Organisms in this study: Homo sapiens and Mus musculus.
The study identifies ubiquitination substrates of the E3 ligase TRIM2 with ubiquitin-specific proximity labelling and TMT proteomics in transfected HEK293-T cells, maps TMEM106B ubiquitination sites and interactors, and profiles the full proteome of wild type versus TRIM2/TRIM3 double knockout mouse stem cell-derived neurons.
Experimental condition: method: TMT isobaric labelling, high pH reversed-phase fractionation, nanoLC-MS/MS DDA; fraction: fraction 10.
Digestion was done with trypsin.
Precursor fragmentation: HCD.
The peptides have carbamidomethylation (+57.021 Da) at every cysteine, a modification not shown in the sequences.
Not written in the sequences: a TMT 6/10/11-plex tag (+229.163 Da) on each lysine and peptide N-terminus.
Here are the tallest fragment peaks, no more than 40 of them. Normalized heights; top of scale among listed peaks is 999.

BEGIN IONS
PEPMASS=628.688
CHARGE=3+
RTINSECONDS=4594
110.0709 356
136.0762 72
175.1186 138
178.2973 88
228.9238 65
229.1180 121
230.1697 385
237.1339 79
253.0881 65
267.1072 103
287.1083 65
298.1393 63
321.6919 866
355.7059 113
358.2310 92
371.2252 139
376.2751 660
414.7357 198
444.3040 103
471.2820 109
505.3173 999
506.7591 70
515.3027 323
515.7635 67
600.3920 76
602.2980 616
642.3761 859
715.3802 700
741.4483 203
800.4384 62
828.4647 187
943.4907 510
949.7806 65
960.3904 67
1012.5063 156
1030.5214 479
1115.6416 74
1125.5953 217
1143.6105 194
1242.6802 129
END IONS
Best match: QEDLLDSLVHEK (confidence 99%)
Calculated mass: 1883.0406 Da
Share of listed intensity explained: 82%
Bonds covered: 10 of 11
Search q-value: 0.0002
Taxon: Mus musculus
Fragment annotation: 110.0709 (immonium H) | 229.1180 (int(DL)) | 230.1697 (cleaved tag) | 237.1339 (int(VH)) | 267.1072 (int(HE)) | 321.6919 (y3^2+) | 358.2310 (b1) | 371.2252 (y4^2+) | 376.2751 (y1) | 471.2820 (y6^2+) | 505.3173 (y2) | 602.2980 (b3) | 642.3761 (y3) | 715.3802 (b4) | 741.4483 (y4) | 828.4647 (b5) | 943.4907 (b6) | 1012.5063 (b7-H2O) | 1030.5214 (b7) | 1125.5953 (b8-H2O) | 1143.6105 (b8) | 1242.6802 (b9)